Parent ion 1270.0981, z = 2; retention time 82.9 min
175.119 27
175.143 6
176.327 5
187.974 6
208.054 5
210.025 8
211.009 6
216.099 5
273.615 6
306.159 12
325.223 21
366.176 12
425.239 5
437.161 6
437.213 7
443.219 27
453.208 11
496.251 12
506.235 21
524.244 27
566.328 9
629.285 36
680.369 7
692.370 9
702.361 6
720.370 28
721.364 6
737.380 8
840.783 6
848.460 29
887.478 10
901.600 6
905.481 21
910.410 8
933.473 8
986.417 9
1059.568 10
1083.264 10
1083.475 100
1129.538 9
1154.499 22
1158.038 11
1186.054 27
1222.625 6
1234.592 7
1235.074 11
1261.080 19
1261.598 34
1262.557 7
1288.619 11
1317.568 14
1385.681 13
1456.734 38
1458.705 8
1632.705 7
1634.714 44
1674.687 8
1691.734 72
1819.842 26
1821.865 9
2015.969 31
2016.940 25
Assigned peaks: 175.12 = y1+; 306.16 = y2+; 325.22 = int(PVK); 366.18 = int(PGGPG); 437.21 = b6+; 443.22 = y3+; 453.21 = int(PGGPGS); 496.25 = a7+; 506.24 = b7-H2O+; 524.24 = b7+; 566.33 = int(PGSPVK); 629.29 = y5+; 692.37 = a9+; 702.36 = b9-H2O+; 720.37 = b9+; 848.46 = b10+; 887.48 = b11-H2O+; 905.48 = b11+; 910.41 = y16++; 986.42 = y8+; 1059.57 = b13+; 1083.48 = y9+; 1154.50 = y10+; 1186.05 = y23++; 1222.63 = b14+; 1234.59 = y24++; 1261.08 = precursor-H2O++; 1261.60 = precursor-NH3++; 1317.57 = y11+; 1385.68 = b15+; 1456.73 = b16+; 1634.71 = y14+; 1674.69 = y15-NH3+; 1691.73 = y15+; 1819.84 = y16+; 2015.97 = y18+
Top hit: APGGPGSPVKGPGYYAPPMEGEHMR
Certainty: very high, 99%
PTMs: none
Chemical formula: C112H167N31O33S2
Calculated mass: 2538.1784 Da
Mass error: +1.3 ppm
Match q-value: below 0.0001
Taxon: Leishmania tarentolae
Neutral mass: 2538.182 Da

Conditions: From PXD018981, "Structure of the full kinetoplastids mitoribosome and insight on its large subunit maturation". The study covers Leishmania tarentolae and Trypanosoma cruzi cruzi. The digestion used trypsin. Fragment spectra were generated by HCD and measured on Q Exactive.